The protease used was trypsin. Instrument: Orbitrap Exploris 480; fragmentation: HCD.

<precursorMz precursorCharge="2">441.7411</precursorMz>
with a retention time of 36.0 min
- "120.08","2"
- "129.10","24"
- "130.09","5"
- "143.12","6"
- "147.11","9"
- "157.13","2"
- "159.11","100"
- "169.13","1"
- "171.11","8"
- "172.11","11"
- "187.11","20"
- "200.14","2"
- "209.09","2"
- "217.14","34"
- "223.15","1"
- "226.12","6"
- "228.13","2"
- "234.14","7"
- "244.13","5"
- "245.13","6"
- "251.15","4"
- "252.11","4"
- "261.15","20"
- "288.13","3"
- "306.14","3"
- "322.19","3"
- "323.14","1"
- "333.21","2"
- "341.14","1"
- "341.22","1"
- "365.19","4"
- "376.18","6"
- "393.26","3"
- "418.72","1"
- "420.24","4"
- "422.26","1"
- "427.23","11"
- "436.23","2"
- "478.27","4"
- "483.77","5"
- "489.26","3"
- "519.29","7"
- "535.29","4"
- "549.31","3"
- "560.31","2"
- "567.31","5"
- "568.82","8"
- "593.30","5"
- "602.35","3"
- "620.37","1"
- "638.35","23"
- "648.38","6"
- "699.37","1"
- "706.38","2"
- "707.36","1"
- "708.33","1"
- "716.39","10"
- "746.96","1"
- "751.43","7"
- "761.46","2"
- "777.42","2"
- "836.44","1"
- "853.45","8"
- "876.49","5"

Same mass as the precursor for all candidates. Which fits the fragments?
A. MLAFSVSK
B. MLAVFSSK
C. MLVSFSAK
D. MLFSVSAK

Candidate A, MLAFSVSK. Matched b and y ions: 8 for A, 6 for B, 4 for C and 4 for D.

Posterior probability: 0.99
Matched peaks: 120.08: immonium F, 129.10: y1-H2O, 130.09: y1-NH3, 147.11: y1, 217.14: a2, 234.14: y2, 245.13: b2, 288.13: int AFS-H2O, 306.14: int AFS, 333.21: y3, 420.24: y4, 567.31: y5, 638.35: y6, 751.43: y7